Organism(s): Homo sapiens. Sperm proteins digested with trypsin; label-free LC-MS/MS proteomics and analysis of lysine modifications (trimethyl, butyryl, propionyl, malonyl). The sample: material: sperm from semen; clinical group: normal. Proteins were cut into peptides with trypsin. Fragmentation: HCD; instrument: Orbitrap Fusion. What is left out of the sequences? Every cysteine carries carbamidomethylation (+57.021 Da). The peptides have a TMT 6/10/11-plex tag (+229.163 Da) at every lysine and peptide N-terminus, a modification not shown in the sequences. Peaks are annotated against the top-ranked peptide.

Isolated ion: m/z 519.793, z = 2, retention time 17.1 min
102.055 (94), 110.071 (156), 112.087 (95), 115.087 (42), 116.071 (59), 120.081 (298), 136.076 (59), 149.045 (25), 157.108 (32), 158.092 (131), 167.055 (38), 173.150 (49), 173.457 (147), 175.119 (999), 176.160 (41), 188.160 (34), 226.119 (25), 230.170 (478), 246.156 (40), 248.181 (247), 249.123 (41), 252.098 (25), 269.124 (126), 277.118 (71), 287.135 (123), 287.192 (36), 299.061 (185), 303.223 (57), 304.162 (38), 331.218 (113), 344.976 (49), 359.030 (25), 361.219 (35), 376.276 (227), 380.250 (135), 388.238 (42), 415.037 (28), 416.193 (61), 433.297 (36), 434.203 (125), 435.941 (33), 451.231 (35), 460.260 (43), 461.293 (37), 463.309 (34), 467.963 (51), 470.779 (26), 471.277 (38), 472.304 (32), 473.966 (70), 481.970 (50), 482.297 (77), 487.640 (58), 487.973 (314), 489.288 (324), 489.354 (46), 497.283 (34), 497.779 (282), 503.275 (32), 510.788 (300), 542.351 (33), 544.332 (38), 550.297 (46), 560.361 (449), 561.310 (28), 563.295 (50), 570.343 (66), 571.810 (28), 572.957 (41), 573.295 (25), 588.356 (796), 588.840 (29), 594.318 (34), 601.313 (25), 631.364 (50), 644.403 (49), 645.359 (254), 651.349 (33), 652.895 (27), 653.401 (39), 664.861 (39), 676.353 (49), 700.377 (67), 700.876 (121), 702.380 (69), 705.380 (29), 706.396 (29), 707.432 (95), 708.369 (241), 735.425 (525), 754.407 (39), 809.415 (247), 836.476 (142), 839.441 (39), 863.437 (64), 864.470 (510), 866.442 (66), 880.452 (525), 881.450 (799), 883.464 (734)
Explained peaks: 102.055 -> Imm-E, 112.087 -> Imm-R-NH3, 120.081 -> Imm-F, 157.108 -> y1-H2O, 158.092 -> y1-NH3, 175.119 -> y1, 230.170 -> intact tag, 287.135 -> y2-NH3, 303.223 -> a1, 304.162 -> y2, 331.218 -> b1, 388.238 -> b2, 434.203 -> y3-NH3, 451.231 -> y3, 461.293 -> a3, 471.277 -> b3-H2O, 489.288 -> b3, 510.788 -> precursor-H2O++, 550.297 -> y4, 560.361 -> a4, 570.343 -> b4-H2O, 588.356 -> b4, 651.349 -> y5, 707.432 -> a5, 708.369 -> y6, 735.425 -> b5, 836.476 -> a6, 864.470 -> b6
Peptide matches:
#1 TGTVFER - confident, 99%
Modifications: only the fixed ones; Formula: C43[13C]4H76N11[15N]O14; Theoretical neutral mass: 1037.5708 Da; Matched intensity: 48%; Backbone bonds with an ion: 6 of 6; Protein: Mucin-6 (MUC6, Q6W4X9); Protein's organism: Homo sapiens; Observed mass: 1037.571 Da; Order not fixed by the main ion series: none